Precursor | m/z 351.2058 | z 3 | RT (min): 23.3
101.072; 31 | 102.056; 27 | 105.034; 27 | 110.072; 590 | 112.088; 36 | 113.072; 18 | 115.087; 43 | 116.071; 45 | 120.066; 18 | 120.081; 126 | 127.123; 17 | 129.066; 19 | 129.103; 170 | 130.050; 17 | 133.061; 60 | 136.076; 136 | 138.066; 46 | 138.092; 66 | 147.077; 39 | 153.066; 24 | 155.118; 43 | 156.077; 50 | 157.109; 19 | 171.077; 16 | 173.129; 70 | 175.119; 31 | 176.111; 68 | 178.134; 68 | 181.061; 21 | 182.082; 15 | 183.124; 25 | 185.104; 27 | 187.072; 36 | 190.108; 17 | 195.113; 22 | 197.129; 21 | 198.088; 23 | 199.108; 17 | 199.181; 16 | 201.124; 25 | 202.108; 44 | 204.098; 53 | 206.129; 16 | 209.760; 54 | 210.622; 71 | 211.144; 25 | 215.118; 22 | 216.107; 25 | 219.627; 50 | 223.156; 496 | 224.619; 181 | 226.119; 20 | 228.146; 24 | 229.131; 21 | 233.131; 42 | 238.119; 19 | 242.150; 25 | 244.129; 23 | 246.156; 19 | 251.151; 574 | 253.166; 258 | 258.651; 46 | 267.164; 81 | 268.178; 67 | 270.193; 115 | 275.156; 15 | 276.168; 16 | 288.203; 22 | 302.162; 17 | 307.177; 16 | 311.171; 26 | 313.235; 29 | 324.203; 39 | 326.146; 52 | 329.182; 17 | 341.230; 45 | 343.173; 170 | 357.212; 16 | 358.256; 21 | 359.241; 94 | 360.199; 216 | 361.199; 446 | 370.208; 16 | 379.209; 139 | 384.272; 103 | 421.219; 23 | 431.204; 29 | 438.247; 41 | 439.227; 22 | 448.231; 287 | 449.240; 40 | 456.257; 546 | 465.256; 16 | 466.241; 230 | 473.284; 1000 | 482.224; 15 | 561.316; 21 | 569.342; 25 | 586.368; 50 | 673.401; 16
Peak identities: [(133.06, "y1 +N"), (204.10, "y2 +A"), (360.20, "y3 +R"), (473.28, "y4 +I"), (586.37, "y5 +I"), (673.40, "y6 +S"), (251.15, "b2 +HI"), (379.21, "b3 +Q"), (190.11, "b3^2+"), (466.24, "b4 +S"), (187.07, "y2-NH3"), (343.17, "y3-NH3"), (456.26, "y4-NH3"), (569.34, "y5-NH3"), (361.20, "b3-H2O"), (448.23, "b4-H2O"), (224.62, "b4-H2O^2+"), (561.32, "b5-H2O"), (223.16, "a2"), (438.25, "a4"), (173.13, "internal SI-CO"), (201.12, "internal SI"), (228.15, "internal RA"), (242.15, "internal IQ"), (270.19, "internal IR"), (311.17, "internal IQS-H2O"), (329.18, "internal IQS"), (341.23, "internal IRA"), (101.07, "Q immonium"), (110.07, "H immonium"), (112.09, "R-NH3 immonium")]
Leading candidate: HIQSIIRAN (0.99)
Modified residues: none
Elemental formula: C45H78N16O13
Calculated monoisotopic mass: 1050.5934 Da
Mass error: +2.0 ppm
Matched intensity: 67%
Bond coverage: 7 of 8
Neutral mass: 1050.596 Da
Termini: one end was not made by the enzyme

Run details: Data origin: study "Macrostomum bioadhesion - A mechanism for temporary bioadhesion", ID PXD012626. organism=Macrostomum lignano. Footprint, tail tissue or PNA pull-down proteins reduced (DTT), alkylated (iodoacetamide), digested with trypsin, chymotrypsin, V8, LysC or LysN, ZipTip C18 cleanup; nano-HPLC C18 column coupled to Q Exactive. Conditions of this sample: strain: DV1; material: tail tissue; extract: deglycosylated. Proteins were proteolysed with Lys-N. Fragmentation was carried out by HCD, with Q Exactive as the instrument.